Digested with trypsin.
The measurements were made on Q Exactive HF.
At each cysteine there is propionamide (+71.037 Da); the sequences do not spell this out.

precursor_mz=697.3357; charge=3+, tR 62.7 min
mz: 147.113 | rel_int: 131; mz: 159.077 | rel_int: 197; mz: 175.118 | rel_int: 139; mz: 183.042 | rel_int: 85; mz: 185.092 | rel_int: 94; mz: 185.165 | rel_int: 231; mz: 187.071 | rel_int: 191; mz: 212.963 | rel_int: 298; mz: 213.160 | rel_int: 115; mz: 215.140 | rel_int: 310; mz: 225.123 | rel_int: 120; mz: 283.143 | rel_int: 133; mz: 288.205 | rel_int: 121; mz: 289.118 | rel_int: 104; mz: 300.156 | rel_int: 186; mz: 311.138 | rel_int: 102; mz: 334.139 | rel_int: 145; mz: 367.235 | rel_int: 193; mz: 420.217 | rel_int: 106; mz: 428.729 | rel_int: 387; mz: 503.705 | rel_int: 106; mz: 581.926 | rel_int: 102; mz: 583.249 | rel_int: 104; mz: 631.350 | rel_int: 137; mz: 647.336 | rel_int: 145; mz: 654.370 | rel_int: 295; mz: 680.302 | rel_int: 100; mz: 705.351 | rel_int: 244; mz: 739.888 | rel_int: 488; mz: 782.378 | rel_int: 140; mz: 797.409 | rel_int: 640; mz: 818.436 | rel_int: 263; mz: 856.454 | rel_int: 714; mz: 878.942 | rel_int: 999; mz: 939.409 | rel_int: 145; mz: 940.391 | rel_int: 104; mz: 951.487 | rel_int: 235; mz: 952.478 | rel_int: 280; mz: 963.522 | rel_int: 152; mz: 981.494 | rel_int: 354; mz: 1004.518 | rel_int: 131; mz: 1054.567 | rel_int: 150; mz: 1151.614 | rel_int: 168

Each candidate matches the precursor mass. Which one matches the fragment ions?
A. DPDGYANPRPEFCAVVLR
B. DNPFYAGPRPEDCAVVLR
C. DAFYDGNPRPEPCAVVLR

Best fit: C
Matched b and y ions per candidate: 3 for A, 3 for B and 11 for C.

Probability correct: 90%
Peaks accounted for: 159.077 a2 | 175.118 y1 | 187.071 b2 | 288.205 y2 | 334.139 b3 | 654.370 y11++ | 680.302 b12++ | 739.888 y13++ | 797.409 y14++ | 878.942 y15++ | 952.478 y16++ | 1054.567 y9